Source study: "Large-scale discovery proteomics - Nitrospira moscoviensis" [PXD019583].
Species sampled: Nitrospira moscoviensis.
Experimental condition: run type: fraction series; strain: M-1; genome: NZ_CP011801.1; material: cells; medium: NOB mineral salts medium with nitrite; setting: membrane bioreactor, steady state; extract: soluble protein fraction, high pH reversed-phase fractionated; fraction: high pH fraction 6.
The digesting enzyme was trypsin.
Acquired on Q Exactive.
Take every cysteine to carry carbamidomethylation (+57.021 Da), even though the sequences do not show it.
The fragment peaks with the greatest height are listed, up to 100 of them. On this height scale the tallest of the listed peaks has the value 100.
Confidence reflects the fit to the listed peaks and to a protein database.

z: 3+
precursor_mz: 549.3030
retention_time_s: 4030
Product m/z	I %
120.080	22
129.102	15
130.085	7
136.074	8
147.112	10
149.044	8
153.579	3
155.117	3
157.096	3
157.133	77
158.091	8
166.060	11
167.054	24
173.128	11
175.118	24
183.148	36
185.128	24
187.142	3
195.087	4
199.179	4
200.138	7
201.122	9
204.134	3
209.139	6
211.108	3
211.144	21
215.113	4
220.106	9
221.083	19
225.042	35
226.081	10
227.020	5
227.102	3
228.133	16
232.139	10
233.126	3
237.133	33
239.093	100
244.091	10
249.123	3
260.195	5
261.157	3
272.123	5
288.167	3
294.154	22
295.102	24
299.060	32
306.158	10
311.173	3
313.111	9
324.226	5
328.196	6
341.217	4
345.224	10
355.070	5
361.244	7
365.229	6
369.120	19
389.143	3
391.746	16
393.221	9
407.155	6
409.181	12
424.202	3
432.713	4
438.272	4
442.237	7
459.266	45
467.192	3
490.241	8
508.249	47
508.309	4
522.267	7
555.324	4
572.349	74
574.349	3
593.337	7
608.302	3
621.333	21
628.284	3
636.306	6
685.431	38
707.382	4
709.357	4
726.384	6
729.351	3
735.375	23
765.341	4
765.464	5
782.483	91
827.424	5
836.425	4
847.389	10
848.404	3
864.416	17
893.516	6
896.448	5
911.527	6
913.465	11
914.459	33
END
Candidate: VHGVDINEPLLNLGR (confidence 0.99)
Modified residues: none; Elemental formula: C72H120N22O22; Monoisotopic mass: 1644.8948 Da; Explained intensity: 54%; Cleavages seen: 13 of 14; Species: Nitrospira moscoviensis; Measured neutral mass: 1644.887 Da
Peak annotations: 175.118 y_1+, 232.139 y_2+, 345.224 y_3+, 459.266 y_4+, 572.349 y_5+, 685.431 y_6+, 782.483 y_7+, 391.746 y_7++, 911.527 y_8+, 237.133 b_2+, 294.154 b_3+, 393.221 b_4+, 508.249 b_5+, 621.333 b_6+, 311.173 b_6++, 735.375 b_7+, 864.416 b_8+, 432.713 b_8++, 158.091 y_1-NH3+, 215.113 y_2-NH3+, 328.196 y_3-NH3+, 442.237 y_4-NH3+, 555.324 y_5-NH3+, 765.464 y_7-NH3+, 893.516 y_8-H2O+, 490.241 b_5-H2O+, 847.389 b_8-NH3+, 424.202 b_8-NH3++, 209.139 a_2+, 365.229 a_4+, 593.337 a_6+, 707.382 a_7+, 836.425 a_8+, 129.102 GV-CO internal, 157.096 GV internal, 183.148 PL-CO internal, 195.087 HG internal, 200.138 IN-CO internal, 211.144 PL internal, 226.081 NE-H2O internal, 227.102 EP internal, 228.133 IN internal, 244.091 NE internal, 272.123 GVD internal, 324.226 PLL internal, 341.217 LLN internal, 409.181 HGVD internal, 438.272 PLLN internal